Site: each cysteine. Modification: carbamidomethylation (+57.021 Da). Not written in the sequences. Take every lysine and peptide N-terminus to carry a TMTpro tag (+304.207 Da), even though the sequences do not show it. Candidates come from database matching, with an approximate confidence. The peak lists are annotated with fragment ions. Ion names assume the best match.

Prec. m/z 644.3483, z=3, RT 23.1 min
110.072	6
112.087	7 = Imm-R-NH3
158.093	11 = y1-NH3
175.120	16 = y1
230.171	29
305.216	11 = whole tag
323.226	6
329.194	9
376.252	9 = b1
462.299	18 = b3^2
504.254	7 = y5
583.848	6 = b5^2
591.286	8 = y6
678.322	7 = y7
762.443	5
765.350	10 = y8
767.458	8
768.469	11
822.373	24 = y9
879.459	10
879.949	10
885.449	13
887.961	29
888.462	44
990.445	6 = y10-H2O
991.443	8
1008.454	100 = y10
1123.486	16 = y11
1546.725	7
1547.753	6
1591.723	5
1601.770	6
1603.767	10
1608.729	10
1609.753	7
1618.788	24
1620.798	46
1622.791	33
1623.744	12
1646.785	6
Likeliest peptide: AKDWGSSSGSQGR
P(correct): 99%
Not ruled out: -
Mods: only the fixed ones
Monoisotopic mass: 1930.0154 Da
Share of listed intensity explained: 41%
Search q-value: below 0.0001
Protein match: Disks large homolog 4 (Dlg4, Q62108)
Protein positions: 504-516
Residues whose order the peaks leave open: G9-G12

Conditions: The sample was obtained from Mus musculus. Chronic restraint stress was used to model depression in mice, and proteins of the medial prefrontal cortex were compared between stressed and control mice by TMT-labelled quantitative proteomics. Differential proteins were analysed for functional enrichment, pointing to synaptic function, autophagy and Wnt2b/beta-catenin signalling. Sample details: material: medial prefrontal cortex. Proteins were subjected to digestion with trypsin. Mass spectrometer: Orbitrap Fusion Lumos.